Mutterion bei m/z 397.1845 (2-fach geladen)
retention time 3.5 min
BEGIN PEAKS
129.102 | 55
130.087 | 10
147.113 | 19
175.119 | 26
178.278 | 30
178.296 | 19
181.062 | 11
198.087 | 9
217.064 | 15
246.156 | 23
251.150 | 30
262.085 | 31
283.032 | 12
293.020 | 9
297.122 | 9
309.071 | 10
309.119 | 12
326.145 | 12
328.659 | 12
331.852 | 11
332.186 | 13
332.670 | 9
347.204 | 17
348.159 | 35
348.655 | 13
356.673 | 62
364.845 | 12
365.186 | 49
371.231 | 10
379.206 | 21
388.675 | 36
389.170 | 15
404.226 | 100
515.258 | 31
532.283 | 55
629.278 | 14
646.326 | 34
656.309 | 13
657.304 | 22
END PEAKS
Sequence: M(ox)NQGTAR
Probability correct: 99%
Mods: oxidation on M1 | Formula: C29H52N12O12S | Monoisotopic mass: 792.3548 Da | Backbone bonds with an ion: 6 of 6 | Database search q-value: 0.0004 | Order taken from the database: none
Fragment ions: y1 (175.119), y2 (246.156), y3 (347.204), y4 (404.226), y5 (532.283), y6 (646.326), b2 (262.085), y5-NH3 (515.258), b2-CH4SO (198.087), b3-CH4SO (326.145), p-CH4SO^2 (365.186), p-NH3^2 (388.675)

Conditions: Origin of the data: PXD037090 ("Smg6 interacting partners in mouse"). Source species: Mus musculus. The study asks how the NMD endonuclease SMG6 acts in male germ cells and whether it links to the chromatoid body and the piRNA pathway. Testis lysates from adult mice were immunoprecipitated with anti-SMG6, anti-SMG7 or rabbit IgG control, and the bound proteins were identified by mass spectrometry. Sample details: material: chromatoid body from testis; genotype: Smg6 germ-cell conditional knockout (Ngn3-Cre); extract: DDX4 immunoprecipitation (chromatoid body isolation). The protein sample was treated with trypsin for digestion. Instrument: LTQ Orbitrap Elite; fragmentation: HCD.